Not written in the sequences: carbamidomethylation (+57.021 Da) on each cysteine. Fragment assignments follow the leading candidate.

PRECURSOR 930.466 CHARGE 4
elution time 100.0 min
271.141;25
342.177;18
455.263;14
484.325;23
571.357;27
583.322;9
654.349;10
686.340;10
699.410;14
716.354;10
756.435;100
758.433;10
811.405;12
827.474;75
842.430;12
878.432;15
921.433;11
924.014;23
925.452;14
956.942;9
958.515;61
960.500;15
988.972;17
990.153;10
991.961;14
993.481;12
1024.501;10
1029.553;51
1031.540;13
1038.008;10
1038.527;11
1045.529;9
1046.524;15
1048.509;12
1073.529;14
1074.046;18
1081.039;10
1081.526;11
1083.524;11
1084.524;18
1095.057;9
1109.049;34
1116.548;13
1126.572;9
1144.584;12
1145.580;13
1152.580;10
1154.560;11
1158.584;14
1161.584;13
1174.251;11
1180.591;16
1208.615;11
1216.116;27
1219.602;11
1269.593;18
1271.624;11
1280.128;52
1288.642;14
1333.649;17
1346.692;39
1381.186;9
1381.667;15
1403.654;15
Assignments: 271.141 b3 | 342.177 b4 | 455.263 b5 | 484.325 y4 | 571.357 y5 | 583.322 b6 | 654.349 b7 | 699.410 y6 | 756.435 y7 | 827.474 y8 | 958.515 y9 | 991.961 y21(2+) | 1029.553 y10 | 1048.509 y22(2+) | 1271.624 y13-NH3 | 1288.642 y13 | 1333.649 y28(2+)
Top candidate: AQAALQAVNSVQSGNLALAASAAAVDAGMAMAGQSPVLR with a calcium ion in place of two protons (+37.947 Da) (unlocalised)
Estimated confidence: about even, 40%
Neutral mass: 3717.835 Da

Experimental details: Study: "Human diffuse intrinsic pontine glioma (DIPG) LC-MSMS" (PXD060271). The sample was obtained from Homo sapiens. The proteins underwent trypsin digestion. Fragmentation: HCD; instrument: Q Exactive HF.